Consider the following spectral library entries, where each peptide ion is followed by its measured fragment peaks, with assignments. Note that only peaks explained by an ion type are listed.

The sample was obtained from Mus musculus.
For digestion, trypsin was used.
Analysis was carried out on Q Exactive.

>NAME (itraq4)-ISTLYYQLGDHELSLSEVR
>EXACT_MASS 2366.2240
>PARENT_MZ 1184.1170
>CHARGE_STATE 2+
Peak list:
136.076 = 107 [Y immonium]
145.108 = 392 [whole tag]
175.119 = 278 [y1]
230.198 = 147 [a1]
258.193 = 272 [b1]
267.108 = 68 [int. HE]
274.187 = 347 [y2]
345.226 = 174 [b2]
382.135 = 69 [int. DHE]
418.277 = 158 [a3]
428.262 = 947 [b3-18]
439.156 = 116 [int. GDHE]
446.273 = 881 [b3]
490.262 = 109 [y4]
531.362 = 351 [a4]
541.346 = 551 [b4-18]
559.357 = 790 [b4]
603.346 = 91 [y5]
690.378 = 202 [y6]
694.425 = 197 [a5]
722.420 = 520 [b5]
803.462 = 363 [y7]
857.486 = 68 [a6]
885.484 = 137 [b6]
932.500 = 106 [y8]
1013.542 = 103 [b7]
1052.542 = 89 [y9-17]
1069.562 = 999 [y9]
1241.610 = 255 [y11]
1354.700 = 179 [y12]
1465.725 = 108 [y13-17]
1482.751 = 131 [y13]
1645.818 = 123 [y14]
1808.875 = 69 [y15]
Confidence: 0.99

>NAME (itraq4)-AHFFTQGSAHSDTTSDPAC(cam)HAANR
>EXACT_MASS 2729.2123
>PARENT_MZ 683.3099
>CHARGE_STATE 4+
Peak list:
110.071 = 999 [H immonium]
120.081 = 209 [F immonium]
133.043 = 192 [C(cam) immonium]
141.102 = 157 [int. PA-28]
145.109 = 133 [whole tag]
169.097 = 129 [int. PA]
175.119 = 299 [y1]
181.108 = 114 [int. AH-28]
188.151 = 99 [a1]
209.103 = 270 [int. AH]
216.145 = 100 [b1]
272.136 = 101 [y2-17]
284.651 = 269 [y5^2]
285.134 = 109 [int. HF]
289.161 = 95 [y2]
298.097 = 154 [int. C(cam)H]
329.127 = 144 [int. PAC(cam)]
353.205 = 339 [b2]
360.199 = 333 [y3]
364.666 = 260 [y6^2]
369.135 = 124 [int. AC(cam)H]
400.184 = 149 [y7^2]
431.236 = 795 [y4]
448.711 = 498 [y8^2]
472.278 = 187 [a3]
500.274 = 291 [b3]
568.295 = 700 [y5]
614.802 = 101 [b10^2]
647.342 = 191 [b4]
715.831 = 152 [b12^2]
728.326 = 619 [y6]
730.386 = 140 [b5-18]
799.363 = 429 [y7]
896.416 = 718 [y8]
917.908 = 150 [b16^2]
1002.492 = 135 [b8-18]
1073.528 = 106 [b9-18]
Confidence: 0.99

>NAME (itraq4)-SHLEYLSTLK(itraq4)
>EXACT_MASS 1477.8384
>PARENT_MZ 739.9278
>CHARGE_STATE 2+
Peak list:
110.071 = 260 [H immonium]
136.076 = 109 [Y immonium]
145.108 = 215 [whole tag]
204.145 = 75 [a1]
223.155 = 163 [int. HL-28]
232.141 = 168 [b1]
243.134 = 84 [int. LE]
251.150 = 194 [int. HL]
291.215 = 999 [y1]
293.113 = 71 [int. EY]
341.205 = 152 [a2]
351.190 = 198 [b2-18]
362.182 = 118 [int. HLE-18]
369.200 = 472 [b2]
380.193 = 78 [int. HLE]
404.299 = 503 [y2]
406.197 = 112 [int. LEY]
454.290 = 168 [a3]
482.285 = 255 [b3]
505.347 = 341 [y3]
574.369 = 79 [y4-18]
592.379 = 671 [y4]
611.328 = 488 [b4]
705.463 = 361 [y5]
746.396 = 78 [a5]
774.391 = 272 [b5]
868.527 = 419 [y6]
887.476 = 102 [b6]
979.558 = 106 [y7-18]
997.569 = 430 [y7]
1110.653 = 249 [y8]
Confidence: 0.99

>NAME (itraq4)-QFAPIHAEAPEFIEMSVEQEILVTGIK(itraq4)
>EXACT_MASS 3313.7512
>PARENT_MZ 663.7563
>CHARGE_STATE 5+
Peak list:
102.055 = 133 [E immonium]
104.053 = 112 [M immonium]
110.071 = 133 [H immonium]
120.081 = 412 [F immonium]
145.109 = 114 [whole tag]
201.123 = 99 [int. VT]
227.103 = 211 [int. PE]
240.098 = 270 [int. EQ-18]
243.134 = 111 [int. IE]
258.108 = 235 [int. EQ]
291.215 = 992 [y1]
369.140 = 139 [int. EQE-18]
374.171 = 316 [int. PEF]
387.151 = 102 [int. EQE]
404.299 = 330 [y2]
419.738 = 309 [b6^2]
455.257 = 188 [b7^2]
461.321 = 779 [y3]
491.273 = 218 [b3]
519.778 = 506 [b8^2]
555.297 = 852 [b9^2]
562.368 = 999 [y4]
661.438 = 398 [y5]
668.345 = 947 [b11^2]
701.411 = 299 [b5]
741.879 = 819 [b12^2]
774.522 = 273 [y6]
798.421 = 234 [b13^2]
838.473 = 146 [b6]
862.943 = 338 [b14^2]
909.507 = 97 [b7]
962.974 = 113 [b16-18^2]
1038.550 = 185 [b8]
1109.587 = 385 [b9]
Confidence: 0.99

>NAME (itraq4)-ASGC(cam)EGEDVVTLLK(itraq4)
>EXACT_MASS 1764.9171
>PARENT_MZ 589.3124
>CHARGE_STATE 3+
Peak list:
102.055 = 65 [E immonium]
145.108 = 107 [whole tag]
187.071 = 105 [int. EG]
187.144 = 120 [int. TL-28]
201.123 = 49 [int. VT]
215.139 = 49 [int. TL]
291.215 = 675 [y1]
302.098 = 90 [int. GED]
360.199 = 64 [b3]
404.299 = 752 [y2]
492.236 = 49 [a4]
517.383 = 240 [y3]
520.230 = 176 [b4]
618.431 = 497 [y4]
621.280 = 44 [a5]
649.274 = 310 [b5]
706.295 = 188 [b6]
717.500 = 237 [y5]
835.338 = 168 [b7]
932.355 = 62 [b8-18]
950.365 = 999 [b8]
1049.434 = 205 [b9]
1231.537 = 47 [b11-18]
Confidence: 0.99